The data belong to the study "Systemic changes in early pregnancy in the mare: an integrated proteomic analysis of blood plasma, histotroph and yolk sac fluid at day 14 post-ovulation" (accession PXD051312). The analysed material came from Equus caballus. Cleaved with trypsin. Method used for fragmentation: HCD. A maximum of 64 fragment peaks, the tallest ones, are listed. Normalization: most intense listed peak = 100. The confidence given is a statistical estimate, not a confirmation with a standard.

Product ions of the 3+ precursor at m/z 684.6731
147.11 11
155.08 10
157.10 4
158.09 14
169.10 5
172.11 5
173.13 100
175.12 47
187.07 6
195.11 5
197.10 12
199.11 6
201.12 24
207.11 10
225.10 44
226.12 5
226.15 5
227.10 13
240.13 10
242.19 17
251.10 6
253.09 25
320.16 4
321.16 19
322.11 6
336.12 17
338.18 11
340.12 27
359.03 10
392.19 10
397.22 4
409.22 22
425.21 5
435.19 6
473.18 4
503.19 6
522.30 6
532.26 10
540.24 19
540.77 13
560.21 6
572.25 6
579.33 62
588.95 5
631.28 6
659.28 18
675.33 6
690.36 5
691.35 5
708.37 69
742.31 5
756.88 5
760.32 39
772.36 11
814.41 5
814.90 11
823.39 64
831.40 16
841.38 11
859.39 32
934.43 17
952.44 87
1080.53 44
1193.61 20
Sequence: SLSHDYGVLKEDEGIAYR, probability 0.99
PTMs: none
Monoisotopic mass: 2050.9960 Da
Matched intensity: 85%
From protein: Peroxiredoxin-2 (PRDX2, F7BFT1)
Location: 110-127
Organism: Equus caballus
Stretches of unproven order: S1-L2, Y6-G7
Ions assigned: 173.13 -> a2; 952.44 -> y8; 708.37 -> y6; 823.39 -> y7; 579.33 -> y5; 175.12 -> y1; 1080.53 -> y9; 225.10 -> int SH; 760.32 -> b7; 859.39 -> b8; 340.12 -> int SHD; 253.09 -> int HD; 201.12 -> b2; 409.22 -> y3; 1193.61 -> y10; 540.24 -> b5; 321.16 -> y2-NH3; 242.19 -> int LK; 336.12 -> int DYG; 934.43 -> y8-H2O; 831.40 -> a8; 158.09 -> y1-NH3; 540.77 -> y9²⁺; 197.10 -> int SH-CO; 841.38 -> b8-H2O; 338.18 -> y2; 392.19 -> y3-NH3; 532.26 -> y9-NH3²⁺; 322.11 -> int SHD-H2O; 187.07 -> int EG; 522.30 -> y4; 503.19 -> int SHDY; 435.19 -> int DYGV; 425.21 -> b4; 742.31 -> b7-H2O; 756.88 -> y13²⁺; 588.95 -> y15³⁺; 690.36 -> y6-H2O; 814.41 -> y14²⁺; 320.16 -> int YGV; 157.10 -> int GV; 473.18 -> int HDYG; 397.22 -> a4